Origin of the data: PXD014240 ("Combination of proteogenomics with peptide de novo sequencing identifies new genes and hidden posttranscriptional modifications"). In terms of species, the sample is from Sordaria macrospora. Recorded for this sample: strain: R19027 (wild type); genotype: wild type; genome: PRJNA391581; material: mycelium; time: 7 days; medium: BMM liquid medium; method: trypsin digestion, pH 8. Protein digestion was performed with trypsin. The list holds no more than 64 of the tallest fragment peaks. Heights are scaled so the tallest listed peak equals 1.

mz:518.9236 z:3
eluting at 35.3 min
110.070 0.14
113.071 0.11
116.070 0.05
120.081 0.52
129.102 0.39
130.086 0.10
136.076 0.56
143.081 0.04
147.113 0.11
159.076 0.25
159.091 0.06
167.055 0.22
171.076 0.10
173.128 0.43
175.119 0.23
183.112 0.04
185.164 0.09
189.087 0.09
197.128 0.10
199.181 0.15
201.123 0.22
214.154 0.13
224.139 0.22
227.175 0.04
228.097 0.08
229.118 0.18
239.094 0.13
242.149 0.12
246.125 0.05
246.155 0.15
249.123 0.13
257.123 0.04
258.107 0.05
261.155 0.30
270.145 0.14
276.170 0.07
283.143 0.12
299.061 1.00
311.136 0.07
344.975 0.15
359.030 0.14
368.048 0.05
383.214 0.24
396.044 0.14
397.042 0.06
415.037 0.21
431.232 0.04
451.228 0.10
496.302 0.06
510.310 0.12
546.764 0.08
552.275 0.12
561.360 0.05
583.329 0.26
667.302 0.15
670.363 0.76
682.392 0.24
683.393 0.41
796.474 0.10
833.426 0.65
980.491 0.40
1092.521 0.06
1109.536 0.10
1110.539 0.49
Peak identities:
ion	m/z
y1+ +R	175.12
y2+ +A	246.16
y3+ +H	383.21
y4+ +L	496.30
y5+ +S	583.33
y6+ +S	670.36
y7+ +Y	833.43
y8+ +F	980.49
y9+ +E	1109.54
b2+ +AS	159.08
y9-NH3++	546.76
b3-H2O+	228.10
Imm-H	110.07
Imm-F	120.08
Imm-Y	136.08
Candidate sequences:
  ASSTVEFYSSLHAR: 0.99
Modifications: none
Mass error: +1.0 ppm
Share of listed intensity explained: 37%
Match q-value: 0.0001
Protein: Polyketide synthase protein (SMACR_07685, A0A8S8ZY07)
Location: 791-804
Taxon: Sordaria macrospora